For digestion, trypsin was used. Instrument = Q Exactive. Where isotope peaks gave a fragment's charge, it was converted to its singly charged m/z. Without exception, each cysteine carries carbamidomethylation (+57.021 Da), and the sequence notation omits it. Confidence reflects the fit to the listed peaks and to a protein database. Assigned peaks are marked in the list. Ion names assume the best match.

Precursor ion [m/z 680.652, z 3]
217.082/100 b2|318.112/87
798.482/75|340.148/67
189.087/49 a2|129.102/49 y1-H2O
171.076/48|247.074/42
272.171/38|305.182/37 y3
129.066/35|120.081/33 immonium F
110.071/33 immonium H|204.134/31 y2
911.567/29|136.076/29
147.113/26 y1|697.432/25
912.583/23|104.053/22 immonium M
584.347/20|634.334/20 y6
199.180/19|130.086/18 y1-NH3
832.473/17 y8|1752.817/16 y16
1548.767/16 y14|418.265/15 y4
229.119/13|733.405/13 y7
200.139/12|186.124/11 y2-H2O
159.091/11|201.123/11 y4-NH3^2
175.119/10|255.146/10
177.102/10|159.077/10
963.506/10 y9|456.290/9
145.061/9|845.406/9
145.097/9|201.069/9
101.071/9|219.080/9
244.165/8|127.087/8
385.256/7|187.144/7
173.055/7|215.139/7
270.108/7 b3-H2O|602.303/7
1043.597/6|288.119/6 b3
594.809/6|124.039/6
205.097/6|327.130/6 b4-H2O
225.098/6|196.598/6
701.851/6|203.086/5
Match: TDAGM[Oxidation]FDVSHMVVTDITGK
Reliability: fair, 70%
Alternatives: TDAGMFDVSHM[Oxidation]VVTDITGK, speculative, 30%
These differ only in where the modification sits.
Observed mass: 2038.934 Da